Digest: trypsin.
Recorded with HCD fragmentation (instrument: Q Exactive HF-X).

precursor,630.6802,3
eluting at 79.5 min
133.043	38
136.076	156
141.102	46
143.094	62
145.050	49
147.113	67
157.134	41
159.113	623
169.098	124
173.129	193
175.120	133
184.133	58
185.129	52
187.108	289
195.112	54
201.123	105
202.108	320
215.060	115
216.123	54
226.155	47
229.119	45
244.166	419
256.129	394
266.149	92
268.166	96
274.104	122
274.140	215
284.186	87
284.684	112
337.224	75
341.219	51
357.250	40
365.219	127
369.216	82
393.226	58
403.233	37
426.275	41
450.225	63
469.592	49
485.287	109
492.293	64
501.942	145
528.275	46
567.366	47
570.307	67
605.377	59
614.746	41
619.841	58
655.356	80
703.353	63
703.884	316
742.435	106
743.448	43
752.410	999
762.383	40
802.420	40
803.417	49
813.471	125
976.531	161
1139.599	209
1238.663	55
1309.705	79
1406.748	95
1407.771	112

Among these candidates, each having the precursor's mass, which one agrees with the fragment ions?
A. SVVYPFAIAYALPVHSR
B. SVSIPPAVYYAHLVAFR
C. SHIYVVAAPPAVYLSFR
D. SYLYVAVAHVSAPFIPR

The answer is B. b and y ions matched: 2 for A, 18 for B, 1 for C and 1 for D.

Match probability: 0.99
Matched peaks: Y immonium = 136.076 | a2 = 159.113 | b2-H2O = 169.098 | internal SI-CO = 173.129 | y1 = 175.120 | b2 = 187.108 | internal PP = 195.112 | internal SI = 201.123 | b3-H2O = 256.129 | internal PPA = 266.149 | internal PAV = 268.166 | b3 = 274.140 | internal PPAV = 365.219 | b4-H2O = 369.216 | y3 = 393.226 | y4 = 492.293 | y9^2 = 570.307 | y5 = 605.377 | y10^2 = 619.841 | y11^2 = 655.356 | y12^2 = 703.884 | y6 = 742.435 | y13^2 = 752.410 | y7 = 813.471 | y8 = 976.531 | y9 = 1139.599 | y10 = 1238.663 | y11 = 1309.705 | y12 = 1406.748